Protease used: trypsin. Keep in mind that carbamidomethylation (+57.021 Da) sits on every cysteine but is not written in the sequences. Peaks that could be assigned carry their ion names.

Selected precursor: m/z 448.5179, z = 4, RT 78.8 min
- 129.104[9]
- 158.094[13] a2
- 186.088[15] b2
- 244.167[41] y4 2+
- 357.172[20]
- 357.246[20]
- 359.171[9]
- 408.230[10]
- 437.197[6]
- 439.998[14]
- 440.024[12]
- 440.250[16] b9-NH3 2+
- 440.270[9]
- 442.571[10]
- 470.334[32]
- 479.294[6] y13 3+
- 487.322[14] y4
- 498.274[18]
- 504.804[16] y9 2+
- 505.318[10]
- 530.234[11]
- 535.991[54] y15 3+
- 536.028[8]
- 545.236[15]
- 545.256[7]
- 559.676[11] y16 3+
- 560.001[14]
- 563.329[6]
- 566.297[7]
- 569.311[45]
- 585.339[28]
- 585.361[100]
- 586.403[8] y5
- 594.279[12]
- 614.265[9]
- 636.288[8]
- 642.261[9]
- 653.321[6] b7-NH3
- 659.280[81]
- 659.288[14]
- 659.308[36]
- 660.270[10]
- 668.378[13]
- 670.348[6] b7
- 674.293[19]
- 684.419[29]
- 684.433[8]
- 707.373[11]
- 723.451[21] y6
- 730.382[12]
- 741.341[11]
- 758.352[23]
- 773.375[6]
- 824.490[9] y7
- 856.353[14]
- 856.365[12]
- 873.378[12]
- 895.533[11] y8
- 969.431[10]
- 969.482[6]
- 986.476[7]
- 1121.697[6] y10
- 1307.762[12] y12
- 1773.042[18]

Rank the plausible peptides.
{"NAGIKGELIATHVINLK": 0.99}

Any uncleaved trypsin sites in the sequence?
Yes: after K5 (1 in all).